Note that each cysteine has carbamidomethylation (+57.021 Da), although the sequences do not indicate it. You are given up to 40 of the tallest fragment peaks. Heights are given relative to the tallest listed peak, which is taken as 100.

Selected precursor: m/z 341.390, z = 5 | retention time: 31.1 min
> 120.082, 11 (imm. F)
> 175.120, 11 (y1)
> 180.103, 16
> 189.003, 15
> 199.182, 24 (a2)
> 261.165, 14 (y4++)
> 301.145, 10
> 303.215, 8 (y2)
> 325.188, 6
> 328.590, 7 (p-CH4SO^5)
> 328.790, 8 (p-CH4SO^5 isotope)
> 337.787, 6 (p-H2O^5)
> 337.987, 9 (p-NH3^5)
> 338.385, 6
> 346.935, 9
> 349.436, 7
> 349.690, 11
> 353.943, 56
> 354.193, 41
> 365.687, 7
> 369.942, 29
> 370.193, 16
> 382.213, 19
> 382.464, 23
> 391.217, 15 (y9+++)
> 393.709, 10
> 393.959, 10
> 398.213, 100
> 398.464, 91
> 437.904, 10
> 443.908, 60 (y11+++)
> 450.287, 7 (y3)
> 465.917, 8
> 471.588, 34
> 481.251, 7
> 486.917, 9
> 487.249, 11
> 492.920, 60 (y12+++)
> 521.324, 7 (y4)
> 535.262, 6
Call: LIM[+15.9949]GTHRDLEAFKR
Confidence in the match: high
Molecular formula: C74H123N23O21S
Matched intensity: 30%
Protein match: Break repair meiotic recombinase recruitment factor 1 (BRME1, Q0VDD7)
Species: Homo sapiens
Neutral mass: 1701.914 Da
Order not fixed by the main ion series: G4-T5, H6-E10

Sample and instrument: Material from Homo sapiens was analysed. Enzyme: trypsin. Fragmentation method: HCD.